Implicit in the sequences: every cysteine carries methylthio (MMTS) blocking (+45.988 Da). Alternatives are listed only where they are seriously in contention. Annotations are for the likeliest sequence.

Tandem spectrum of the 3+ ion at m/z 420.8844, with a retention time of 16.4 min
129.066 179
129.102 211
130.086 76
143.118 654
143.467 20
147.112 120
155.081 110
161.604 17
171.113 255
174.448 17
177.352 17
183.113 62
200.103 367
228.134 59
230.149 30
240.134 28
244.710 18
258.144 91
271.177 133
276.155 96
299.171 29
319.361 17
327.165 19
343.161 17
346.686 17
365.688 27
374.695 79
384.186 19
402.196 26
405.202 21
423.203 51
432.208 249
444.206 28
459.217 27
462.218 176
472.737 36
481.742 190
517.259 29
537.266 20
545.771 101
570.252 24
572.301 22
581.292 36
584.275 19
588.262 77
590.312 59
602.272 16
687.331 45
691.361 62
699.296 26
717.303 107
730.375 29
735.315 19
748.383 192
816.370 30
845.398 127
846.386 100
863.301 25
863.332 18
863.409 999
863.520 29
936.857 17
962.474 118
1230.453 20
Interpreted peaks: internal AG = 129.066, y1-H2O+ = 129.102, y1-NH3+ = 130.086, a2+ = 143.118, y1+ = 147.112, b2+ = 171.113, internal AGA = 200.103, b3+ = 228.134, internal TK = 230.149, y2-H2O+ = 258.144, a4+ = 271.177, y2+ = 276.155, b4+ = 299.171, internal GAVN[Deamidated] = 343.161, y7-H2O++ = 365.688, y7++ = 374.695, internal N[Deamidated]GTK = 402.196, y8-H2O++ = 423.203, y8++ = 432.208, y4-H2O+ = 444.206, y4+ = 462.218, y9-H2O++ = 472.737, y9++ = 481.742, y10++ = 517.259, y11++ = 545.771, y5-H2O+ = 572.301, y12++ = 581.292, y5+ = 590.312, y6+ = 691.361, y7-H2O+ = 730.375, y7+ = 748.383, y8-H2O+ = 845.398, y8-NH3+ = 846.386, y8+ = 863.409, y9+ = 962.474
Likeliest peptide: VAGAVN[Deamidated]GTKGEEK
Reliability: 99%
Mods: deamidation on N6
Elemental formula: C52H89N15O21
Monoisotopic mass: 1259.6357 Da
Share of listed intensity explained: 85%
Backbone bonds with an ion: 11 of 12
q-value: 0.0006
Precursor neutral mass: 1259.631 Da
Residues the ladder does not order: G10-E11

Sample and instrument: Taxon: Marchantia polymorpha. The protease here was trypsin. The instrument in this experiment was Orbitrap Exploris 480; ions were fragmented by HCD.